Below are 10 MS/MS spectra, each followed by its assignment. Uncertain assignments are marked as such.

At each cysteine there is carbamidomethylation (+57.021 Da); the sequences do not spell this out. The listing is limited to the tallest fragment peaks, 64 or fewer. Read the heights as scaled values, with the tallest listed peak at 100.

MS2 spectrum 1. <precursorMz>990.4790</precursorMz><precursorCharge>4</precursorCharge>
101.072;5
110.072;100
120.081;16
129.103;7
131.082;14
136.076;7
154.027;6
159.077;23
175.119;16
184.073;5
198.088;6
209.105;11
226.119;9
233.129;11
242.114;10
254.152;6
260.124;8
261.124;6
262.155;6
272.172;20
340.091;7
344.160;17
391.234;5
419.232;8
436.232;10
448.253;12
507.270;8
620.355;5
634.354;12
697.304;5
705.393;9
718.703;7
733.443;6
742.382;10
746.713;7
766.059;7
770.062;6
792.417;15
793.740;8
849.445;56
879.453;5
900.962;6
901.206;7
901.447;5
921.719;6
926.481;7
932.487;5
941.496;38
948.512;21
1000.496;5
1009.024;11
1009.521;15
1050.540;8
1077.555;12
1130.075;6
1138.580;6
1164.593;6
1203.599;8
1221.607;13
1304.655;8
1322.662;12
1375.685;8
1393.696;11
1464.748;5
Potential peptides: no confident match

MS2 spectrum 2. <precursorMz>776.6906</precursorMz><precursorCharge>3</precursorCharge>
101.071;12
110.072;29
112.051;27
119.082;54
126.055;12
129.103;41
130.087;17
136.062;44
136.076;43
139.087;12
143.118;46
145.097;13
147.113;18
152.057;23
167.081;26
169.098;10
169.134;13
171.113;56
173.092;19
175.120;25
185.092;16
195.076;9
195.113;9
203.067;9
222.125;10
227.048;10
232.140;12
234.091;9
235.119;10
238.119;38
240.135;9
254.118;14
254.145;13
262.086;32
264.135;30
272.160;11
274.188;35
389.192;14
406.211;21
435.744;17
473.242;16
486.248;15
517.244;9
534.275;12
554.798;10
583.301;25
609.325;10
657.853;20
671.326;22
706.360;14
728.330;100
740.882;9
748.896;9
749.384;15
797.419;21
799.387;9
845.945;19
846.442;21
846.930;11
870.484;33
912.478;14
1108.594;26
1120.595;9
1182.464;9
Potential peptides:
  VATTS(ph)PPPHAT(ph)PVLQHQQMK [0.85]
  VATT(ph)SPPPHAT(ph)PVLQHQQMK [0.10]
These differ only in where the modification sits.
PTMs: phosphorylation on S5 and phosphorylation on T11
Molecular formula: C95H156N28O34P2S
Monoisotopic mass: 2327.0535 Da
Precursor mass error: -1.5 ppm
Cleavages seen: 9 of 19
Annotation under the best match: 147.113 -> y1+, 406.211 -> y3+, 534.275 -> y4+, 671.326 -> y5+, 799.387 -> y6+, 912.478 -> y7+, 1108.594 -> y9+, 554.798 -> y9++, 171.113 -> b2+, 272.160 -> b3+, 129.103 -> y1-H2O+, 130.087 -> y1-NH3+, 389.192 -> y3-NH3+, 517.244 -> y4-NH3+, 748.896 -> y13-H3PO4++, 797.419 -> y14-H3PO4++, 845.945 -> y15-H3PO4++, 254.145 -> b3-H2O+, 143.118 -> a2+, 101.071 -> imm. Q, 110.072 -> imm. H, 846.442 -> y15-H3PO4++ isotope, 846.930 -> y15-H3PO4++ 2nd isotope

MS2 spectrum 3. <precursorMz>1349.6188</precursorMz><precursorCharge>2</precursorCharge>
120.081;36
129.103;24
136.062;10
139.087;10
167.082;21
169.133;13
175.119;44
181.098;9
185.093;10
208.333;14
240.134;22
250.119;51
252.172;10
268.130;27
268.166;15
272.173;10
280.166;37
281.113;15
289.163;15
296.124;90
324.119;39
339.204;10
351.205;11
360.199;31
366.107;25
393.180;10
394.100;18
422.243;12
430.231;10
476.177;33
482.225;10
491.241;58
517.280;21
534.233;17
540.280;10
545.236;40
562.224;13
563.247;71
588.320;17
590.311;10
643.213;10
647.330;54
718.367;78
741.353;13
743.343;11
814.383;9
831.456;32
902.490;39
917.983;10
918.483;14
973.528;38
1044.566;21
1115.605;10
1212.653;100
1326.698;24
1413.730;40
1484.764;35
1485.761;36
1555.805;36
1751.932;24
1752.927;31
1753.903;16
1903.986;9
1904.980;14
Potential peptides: unidentified

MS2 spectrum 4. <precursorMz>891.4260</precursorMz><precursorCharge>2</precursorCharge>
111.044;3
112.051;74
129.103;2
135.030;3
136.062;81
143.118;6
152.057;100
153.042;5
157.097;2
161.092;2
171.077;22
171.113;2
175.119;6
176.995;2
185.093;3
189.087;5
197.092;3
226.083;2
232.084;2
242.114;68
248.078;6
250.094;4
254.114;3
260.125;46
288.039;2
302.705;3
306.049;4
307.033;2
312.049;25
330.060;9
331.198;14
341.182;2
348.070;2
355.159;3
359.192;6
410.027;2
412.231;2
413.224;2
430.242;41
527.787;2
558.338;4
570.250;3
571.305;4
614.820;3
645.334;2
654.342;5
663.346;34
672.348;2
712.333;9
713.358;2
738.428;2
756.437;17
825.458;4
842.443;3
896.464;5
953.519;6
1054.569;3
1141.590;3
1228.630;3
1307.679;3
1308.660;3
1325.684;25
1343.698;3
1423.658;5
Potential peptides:
  TSAVPSSTGAS(ph)PTKPSAR [0.98]
PTMs: phosphorylation on S11
Molecular formula: C70H121N22O30P
Monoisotopic mass: 1780.8357 Da
Precursor mass error: +1.0 ppm
Cleavages seen: 7 of 17
Annotation: 175.119 -> y1+, 430.242 -> y4+, 558.338 -> y5+, 756.437 -> y7+, 1423.658 -> y14+, 712.333 -> y14++, 189.087 -> b2+, 260.125 -> b3+, 359.192 -> b4+, 412.231 -> y4-H2O+, 738.428 -> y7-H2O+, 825.458 -> y8-H3PO4+, 953.519 -> y10-H3PO4+, 1054.569 -> y11-H3PO4+, 527.787 -> y11-H3PO4++, 1141.590 -> y12-H3PO4+, 571.305 -> y12-H3PO4++, 1228.630 -> y13-H3PO4+, 614.820 -> y13-H3PO4++, 1325.684 -> y14-H3PO4+, 663.346 -> y14-H3PO4++, 171.077 -> b2-H2O+, 242.114 -> b3-H2O+, 341.182 -> b4-H2O+, 161.092 -> a2+, 331.198 -> a4+, 842.443 -> precursor-H3PO4++, 143.118 -> AV-CO internal, 157.097 -> PS-CO internal, 171.113 -> AV internal, 185.093 -> PS internal

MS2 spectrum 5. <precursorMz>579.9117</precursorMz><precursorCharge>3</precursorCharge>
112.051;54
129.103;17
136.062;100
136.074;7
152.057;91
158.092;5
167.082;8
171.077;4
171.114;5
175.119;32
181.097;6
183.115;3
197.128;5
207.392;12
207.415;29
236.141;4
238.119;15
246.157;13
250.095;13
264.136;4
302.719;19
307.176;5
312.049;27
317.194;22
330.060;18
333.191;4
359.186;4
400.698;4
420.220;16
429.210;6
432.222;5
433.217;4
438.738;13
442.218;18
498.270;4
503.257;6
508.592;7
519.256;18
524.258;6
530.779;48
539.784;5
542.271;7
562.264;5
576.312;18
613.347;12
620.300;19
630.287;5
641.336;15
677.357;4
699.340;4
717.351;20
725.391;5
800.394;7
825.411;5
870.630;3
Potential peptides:
  SASRAS(ph)VTT(ph)PTSDAAR [0.35]
  S(ph)ASRASVTT(ph)PTSDAAR [0.35]
  SAS(ph)RASVTT(ph)PTSDAAR [0.25]
These differ only in where the modification sits.
Annotation under the best match: 175.119 -> y1+, 246.157 -> y2+, 317.194 -> y3+, 432.222 -> y4+, 519.256 -> y5+, 620.300 -> y6+, 717.351 -> y7+, 359.186 -> y7++, 158.092 -> y1-NH3+, 699.340 -> y7-H2O+, 800.394 -> y8-H3PO4+, 400.698 -> y8-H3PO4++, 542.271 -> b6-H3PO4+, 641.336 -> b7-H3PO4+

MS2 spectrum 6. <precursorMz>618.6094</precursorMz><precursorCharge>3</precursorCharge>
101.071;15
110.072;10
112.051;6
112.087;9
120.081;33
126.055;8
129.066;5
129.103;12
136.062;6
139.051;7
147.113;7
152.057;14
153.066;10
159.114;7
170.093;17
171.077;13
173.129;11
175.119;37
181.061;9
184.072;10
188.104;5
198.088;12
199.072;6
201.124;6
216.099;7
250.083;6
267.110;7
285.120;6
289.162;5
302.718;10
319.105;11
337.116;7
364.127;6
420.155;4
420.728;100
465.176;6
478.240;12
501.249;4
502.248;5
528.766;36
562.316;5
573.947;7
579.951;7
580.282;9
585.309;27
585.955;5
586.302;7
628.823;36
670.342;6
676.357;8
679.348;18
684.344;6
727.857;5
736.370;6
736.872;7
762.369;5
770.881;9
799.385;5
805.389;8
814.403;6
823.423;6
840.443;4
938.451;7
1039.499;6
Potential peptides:
  QSS(ph)NTSLTDFNTFRR [0.95]
PTMs: phosphorylation on S3
Molecular formula: C74H117N24O30P
Monoisotopic mass: 1852.8105 Da
Precursor mass error: -2.2 ppm
Cleavages seen: 9 of 14
Annotation: 175.119 -> y1+, 840.443 -> y6+, 420.728 -> y6++, 478.240 -> y7++, 528.766 -> y8++, 585.309 -> y9++, 628.823 -> y10++, 679.348 -> y11++, 736.370 -> y12++, 216.099 -> b2+, 562.316 -> y4-NH3+, 676.357 -> y5-NH3+, 823.423 -> y6-NH3+, 938.451 -> y7-NH3+, 1039.499 -> y8-NH3+, 670.342 -> y11-H2O++, 727.857 -> y12-NH3++, 770.881 -> y13-H3PO4++, 814.403 -> y14-H3PO4++, 198.088 -> b2-H2O+, 199.072 -> b2-NH3+, 285.120 -> b3-H3PO4+, 101.071 -> a1+, 188.104 -> a2+, 585.955 -> precursor-H3PO4+++, 173.129 -> SL-CO internal, 201.124 -> SL internal, 112.087 -> imm. R-NH3, 120.081 -> imm. F, 736.872 -> y12++ isotope

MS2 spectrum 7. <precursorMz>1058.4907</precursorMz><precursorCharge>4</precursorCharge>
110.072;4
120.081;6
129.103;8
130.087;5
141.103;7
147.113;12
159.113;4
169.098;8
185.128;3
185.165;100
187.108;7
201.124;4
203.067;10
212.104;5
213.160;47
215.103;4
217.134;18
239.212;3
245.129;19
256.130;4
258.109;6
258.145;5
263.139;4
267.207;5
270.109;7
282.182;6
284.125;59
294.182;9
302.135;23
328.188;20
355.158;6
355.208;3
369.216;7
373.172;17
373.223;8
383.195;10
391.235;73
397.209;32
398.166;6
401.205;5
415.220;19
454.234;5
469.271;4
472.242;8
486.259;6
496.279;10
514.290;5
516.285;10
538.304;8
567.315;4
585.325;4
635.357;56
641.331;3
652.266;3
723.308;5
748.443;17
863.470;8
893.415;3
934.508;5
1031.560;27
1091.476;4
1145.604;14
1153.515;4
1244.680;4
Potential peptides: no reliable match

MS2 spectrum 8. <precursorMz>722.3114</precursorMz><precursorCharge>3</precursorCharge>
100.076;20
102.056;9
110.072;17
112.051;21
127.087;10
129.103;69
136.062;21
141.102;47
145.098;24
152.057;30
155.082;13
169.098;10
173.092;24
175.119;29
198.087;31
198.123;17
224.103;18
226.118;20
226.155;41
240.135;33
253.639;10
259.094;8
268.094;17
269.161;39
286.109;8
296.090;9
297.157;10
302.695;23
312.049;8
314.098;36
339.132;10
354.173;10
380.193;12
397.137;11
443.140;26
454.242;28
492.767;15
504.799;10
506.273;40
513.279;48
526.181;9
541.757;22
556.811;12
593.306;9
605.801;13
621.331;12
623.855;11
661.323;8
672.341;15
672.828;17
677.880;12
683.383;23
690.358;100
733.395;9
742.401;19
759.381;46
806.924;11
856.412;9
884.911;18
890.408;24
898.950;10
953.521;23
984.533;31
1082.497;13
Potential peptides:
  ATS(ph)DEEIEKPKS(ph)PSPFSR [0.80]
  AT(ph)SDEEIEKPKS(ph)PSPFSR [0.20]
These differ only in where the modification sits.
Annotation under the best match: 175.119 -> y1+, 506.273 -> y4+, 253.639 -> y4++, 593.306 -> y5+, 297.157 -> y5++, 690.358 -> y6+, 1082.497 -> y9+, 541.757 -> y9++, 605.801 -> y10++, 173.092 -> b2+, 672.341 -> y6-H2O+, 759.381 -> y7-H3PO4+, 380.193 -> y7-H3PO4++, 984.533 -> y9-H3PO4+, 492.767 -> y9-H3PO4++, 556.811 -> y10-H3PO4++, 621.331 -> y11-H3PO4++, 661.323 -> y11-H2O++, 677.880 -> y12-H3PO4++, 742.401 -> y13-H3PO4++, 806.924 -> y14-H3PO4++, 155.082 -> b2-H2O+, 145.098 -> a2+, 102.056 -> imm. E

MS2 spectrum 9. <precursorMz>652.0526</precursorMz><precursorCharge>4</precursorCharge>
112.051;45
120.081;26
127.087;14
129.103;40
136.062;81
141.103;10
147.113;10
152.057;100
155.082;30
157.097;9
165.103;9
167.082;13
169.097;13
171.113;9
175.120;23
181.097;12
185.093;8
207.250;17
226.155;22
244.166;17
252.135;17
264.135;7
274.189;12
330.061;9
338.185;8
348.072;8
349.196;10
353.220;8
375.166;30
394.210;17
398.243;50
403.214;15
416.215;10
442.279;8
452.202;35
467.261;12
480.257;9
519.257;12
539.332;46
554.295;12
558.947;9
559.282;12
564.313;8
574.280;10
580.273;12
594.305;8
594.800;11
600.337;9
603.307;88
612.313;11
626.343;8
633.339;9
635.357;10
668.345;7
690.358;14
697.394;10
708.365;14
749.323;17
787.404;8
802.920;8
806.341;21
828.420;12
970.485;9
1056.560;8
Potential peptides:
  KAESPLSDAAAS(ph)PKPTAPGPSS(ph)PGPK [0.70]
  KAESPLSDAAASPKPT(ph)APGPSS(ph)PGPK [0.20]
These differ only in where the modification sits.
Annotation under the best match: 147.113 -> y1+, 244.166 -> y2+, 398.243 -> y4+, 749.323 -> y7+, 375.166 -> y7++, 806.341 -> y8+, 452.202 -> y9++, 416.215 -> b4+, 970.485 -> b10+, 129.103 -> y1-H2O+, 226.155 -> y2-H2O+, 467.261 -> y5-H3PO4+, 554.295 -> y6-H3PO4+, 708.365 -> y8-H3PO4+, 403.214 -> y9-H3PO4++, 668.345 -> b14-H3PO4++, 802.920 -> b17-H3PO4++, 252.135 -> PGP internal

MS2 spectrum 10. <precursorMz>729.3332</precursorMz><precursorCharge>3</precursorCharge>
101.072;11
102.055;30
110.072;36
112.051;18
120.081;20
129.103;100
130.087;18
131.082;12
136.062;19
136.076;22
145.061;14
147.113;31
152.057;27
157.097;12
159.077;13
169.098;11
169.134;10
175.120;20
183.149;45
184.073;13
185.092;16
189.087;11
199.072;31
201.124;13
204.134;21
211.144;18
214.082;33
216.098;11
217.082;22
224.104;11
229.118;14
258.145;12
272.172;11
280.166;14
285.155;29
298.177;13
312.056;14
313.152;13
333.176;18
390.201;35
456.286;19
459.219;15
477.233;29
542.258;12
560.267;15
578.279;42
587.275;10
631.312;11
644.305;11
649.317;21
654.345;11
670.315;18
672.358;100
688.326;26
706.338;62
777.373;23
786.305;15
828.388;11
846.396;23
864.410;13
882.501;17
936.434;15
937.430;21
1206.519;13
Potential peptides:
  KVEVSEPLSGS(ph)ESAGATSGGEK [0.50]
  KVEVSEPLS(ph)GSESAGATSGGEK [0.40]
  KVEVSEPLSGSES(ph)AGATSGGEK [0.10]
These differ only in where the modification sits.
Annotation under the best match: 147.113 -> y1+, 333.176 -> y3+, 390.201 -> y4+, 477.233 -> y5+, 578.279 -> y6+, 649.317 -> y7+, 706.338 -> y8+, 777.373 -> y9+, 864.410 -> y10+, 456.286 -> b4+, 672.358 -> b6+, 882.501 -> b8+, 129.103 -> y1-H2O+, 130.087 -> y1-NH3+, 258.145 -> y2-H2O+, 459.219 -> y5-H2O+, 560.267 -> y6-H2O+, 631.312 -> y7-H2O+, 688.326 -> y8-H2O+, 846.396 -> y10-H2O+, 1206.519 -> y14-H3PO4+, 211.144 -> b2-NH3+, 654.345 -> b6-H2O+, 131.082 -> SA-CO internal, 145.061 -> SG internal, 159.077 -> SA internal, 189.087 -> TS internal, 199.072 -> SE-H2O internal, 201.124 -> LS internal, 216.098 -> SAG internal, 217.082 -> SE internal, 229.118 -> VE internal, 280.166 -> PLS-H2O internal, 298.177 -> PLS internal, 312.056 -> SGS(ph) internal, 102.055 -> imm. E

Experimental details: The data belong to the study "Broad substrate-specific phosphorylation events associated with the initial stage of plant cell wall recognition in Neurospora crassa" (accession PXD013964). Organism: Neurospora crassa. The instrument was Q Exactive.